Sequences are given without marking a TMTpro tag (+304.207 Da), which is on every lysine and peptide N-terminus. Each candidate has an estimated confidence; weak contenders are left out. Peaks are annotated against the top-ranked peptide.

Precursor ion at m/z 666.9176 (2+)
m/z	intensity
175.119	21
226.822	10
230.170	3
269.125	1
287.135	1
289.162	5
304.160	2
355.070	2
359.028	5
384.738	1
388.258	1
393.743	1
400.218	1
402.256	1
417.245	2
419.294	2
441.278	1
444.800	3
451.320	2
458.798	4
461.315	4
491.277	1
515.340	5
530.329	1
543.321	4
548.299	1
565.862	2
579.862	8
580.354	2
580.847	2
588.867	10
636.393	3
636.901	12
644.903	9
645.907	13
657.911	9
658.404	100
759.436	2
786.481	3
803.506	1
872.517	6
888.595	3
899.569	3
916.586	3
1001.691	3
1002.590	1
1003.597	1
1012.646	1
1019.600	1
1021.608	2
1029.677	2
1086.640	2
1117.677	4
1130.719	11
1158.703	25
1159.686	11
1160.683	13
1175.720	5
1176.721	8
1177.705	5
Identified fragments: 658.404 precursor-NH3++; 1158.703 b7; 175.119 y1; 1130.719 a7; 657.911 precursor-H2O++; 579.862 b7++; 872.517 y7; 515.340 b6++; 461.315 b1; 458.798 b5++; 786.481 b4-NH3; 888.595 a5; 916.586 b5; 899.569 b5-NH3; 1029.677 b6; 304.160 y2; 759.436 y6; 417.245 y3; 287.135 y2-NH3; 530.329 y4; 400.218 y3-NH3; 1012.646 b6-NH3; 803.506 b4; 402.256 b4++; 393.743 b4-NH3++
Sequences that fit:
  RLQTIIER (0.99)
Modified residues: only the fixed ones | Molecular formula: C52[13C]7H106N16[15N]2O16 | Calculated monoisotopic mass: 1331.8210 Da | Backbone bonds with an ion: 6 of 7 | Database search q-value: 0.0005 | Observed mass: 1331.821 Da | Order not shown by the fragments: Q3-T4

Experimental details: Proteolytic enzyme: trypsin. Which instrument? Orbitrap Fusion Lumos.